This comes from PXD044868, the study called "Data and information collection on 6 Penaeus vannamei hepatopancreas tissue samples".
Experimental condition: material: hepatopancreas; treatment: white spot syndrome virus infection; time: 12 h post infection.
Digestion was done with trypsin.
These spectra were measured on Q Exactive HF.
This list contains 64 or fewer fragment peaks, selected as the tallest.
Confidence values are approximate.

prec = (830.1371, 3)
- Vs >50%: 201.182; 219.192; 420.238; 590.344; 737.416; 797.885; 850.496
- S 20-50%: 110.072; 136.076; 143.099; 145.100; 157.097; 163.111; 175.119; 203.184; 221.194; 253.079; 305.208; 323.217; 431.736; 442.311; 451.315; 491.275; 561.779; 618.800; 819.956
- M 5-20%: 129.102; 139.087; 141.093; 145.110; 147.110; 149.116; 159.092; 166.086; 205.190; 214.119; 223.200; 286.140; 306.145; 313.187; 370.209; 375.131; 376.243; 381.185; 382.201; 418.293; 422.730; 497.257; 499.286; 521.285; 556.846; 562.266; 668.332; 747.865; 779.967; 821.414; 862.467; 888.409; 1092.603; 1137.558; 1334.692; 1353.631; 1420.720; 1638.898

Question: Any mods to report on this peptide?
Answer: Yes, it is modified: an iTRAQ 8-plex tag on the N-terminus, an iTRAQ 8-plex tag on K13 and an iTRAQ 8-plex tag on K14.

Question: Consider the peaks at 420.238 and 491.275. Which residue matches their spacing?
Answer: Here the gap is 71.037, a match for alanine (A) with its residue mass of 71.037.

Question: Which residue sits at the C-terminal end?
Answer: K, lysine.

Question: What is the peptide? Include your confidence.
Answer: {"[iTRAQ8plex]-DAVFIPAGWDNDK[iTRAQ8plex]K[iTRAQ8plex]": "99%"}

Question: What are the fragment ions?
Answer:
- immonium W, 159.092
- b1, 420.238
- y2++, 442.311
- y1, 451.315
- b2, 491.275
- y4++, 556.846
- b3, 590.344
- b4, 737.416
- y9++, 819.956
- b5, 850.496
- y9, 1638.898